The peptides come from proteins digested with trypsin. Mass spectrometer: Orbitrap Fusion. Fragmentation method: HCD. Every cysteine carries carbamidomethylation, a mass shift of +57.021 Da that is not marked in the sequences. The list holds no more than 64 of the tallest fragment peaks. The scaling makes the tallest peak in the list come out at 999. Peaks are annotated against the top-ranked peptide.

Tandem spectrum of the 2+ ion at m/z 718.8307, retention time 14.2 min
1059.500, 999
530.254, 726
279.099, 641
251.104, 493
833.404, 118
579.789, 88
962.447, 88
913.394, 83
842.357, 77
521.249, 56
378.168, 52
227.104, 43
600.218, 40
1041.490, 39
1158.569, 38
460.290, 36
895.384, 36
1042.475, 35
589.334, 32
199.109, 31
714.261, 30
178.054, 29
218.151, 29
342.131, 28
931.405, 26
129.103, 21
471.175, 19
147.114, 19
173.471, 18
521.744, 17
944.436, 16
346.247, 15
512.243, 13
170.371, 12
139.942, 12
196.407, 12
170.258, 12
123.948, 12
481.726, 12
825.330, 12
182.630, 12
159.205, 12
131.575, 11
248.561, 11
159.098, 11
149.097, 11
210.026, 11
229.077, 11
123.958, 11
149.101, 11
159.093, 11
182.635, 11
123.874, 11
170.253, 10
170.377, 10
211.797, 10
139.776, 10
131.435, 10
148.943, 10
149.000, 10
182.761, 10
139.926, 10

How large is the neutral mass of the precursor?
It is 1435.647 Da, since (m/z − 1.00728) × 2 gives that value.

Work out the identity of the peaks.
{"y1+": 147.114, "y2+": 218.151, "y3+": 346.247, "y4+": 460.290, "y5+": 589.334, "y7+": 833.404, "y8+": 962.447, "y8++": 481.726, "y9+": 1059.500, "y9++": 530.254, "y10+": 1158.569, "y10++": 579.789, "b2+": 279.099, "b3+": 378.168, "y1-H2O+": 129.103, "y8-H2O+": 944.436, "y9-H2O+": 1041.490, "y9-NH3+": 1042.475, "y9-H2O++": 521.249, "y9-NH3++": 521.744, "a2+": 251.104, "PE-CO internal": 199.109, "PE internal": 227.104, "PED internal": 342.131, "PEDE internal": 471.175, "PEDEE internal": 600.218, "PEDEEN internal": 714.261}

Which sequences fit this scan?
DYVPEDEENKAK (prob. 0.99)

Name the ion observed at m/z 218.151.
The ion observed at m/z 218.151 is y2+. It represents the last 2 residues (AK), charge 1+.

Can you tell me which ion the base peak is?
m/z 1059.500, ion y9+, the last 9 residues (PEDEENKAK), charge 1+.

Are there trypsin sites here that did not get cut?
1: after K10.